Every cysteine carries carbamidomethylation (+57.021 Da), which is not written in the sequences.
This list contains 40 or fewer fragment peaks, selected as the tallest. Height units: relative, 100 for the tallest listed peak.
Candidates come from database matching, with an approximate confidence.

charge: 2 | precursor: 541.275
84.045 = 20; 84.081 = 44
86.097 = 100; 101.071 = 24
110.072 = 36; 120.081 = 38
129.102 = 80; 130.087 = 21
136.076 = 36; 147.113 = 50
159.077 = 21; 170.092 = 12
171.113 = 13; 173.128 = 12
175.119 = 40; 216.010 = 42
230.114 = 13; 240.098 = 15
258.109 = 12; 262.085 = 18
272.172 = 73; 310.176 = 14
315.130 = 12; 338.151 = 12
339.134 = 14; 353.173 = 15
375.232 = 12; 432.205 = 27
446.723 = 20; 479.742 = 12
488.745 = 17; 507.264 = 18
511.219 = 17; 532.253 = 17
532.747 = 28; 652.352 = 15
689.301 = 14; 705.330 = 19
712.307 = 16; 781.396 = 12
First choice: ATQEAFMKR
ID confidence: fairly confident
Explained intensity: 21% | Bond coverage: 3 of 8 | Protein: Fructose-bisphosphate aldolase B (Aldob, Q91Y97) | Location: 323-331 | Taxon: Mus musculus | Measured neutral mass: 1080.535 Da | Residues whose order the peaks leave open: A1-Q3, A5-K8
Fragment matches:
  175.119 y(1)
  652.352 y(5)
  781.396 y(6)
  446.723 y(7)-NH3++
  84.045 immonium E-H2O
  84.081 immonium K-NH3
  101.071 immonium Q
  120.081 immonium F

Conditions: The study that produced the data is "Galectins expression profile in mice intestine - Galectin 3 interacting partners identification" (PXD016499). Sample organism: Mus musculus. Recorded for this sample: strain: C57BL/6; material: jejunum enterocytes. Digestion protease: trypsin. Fragmentation = HCD.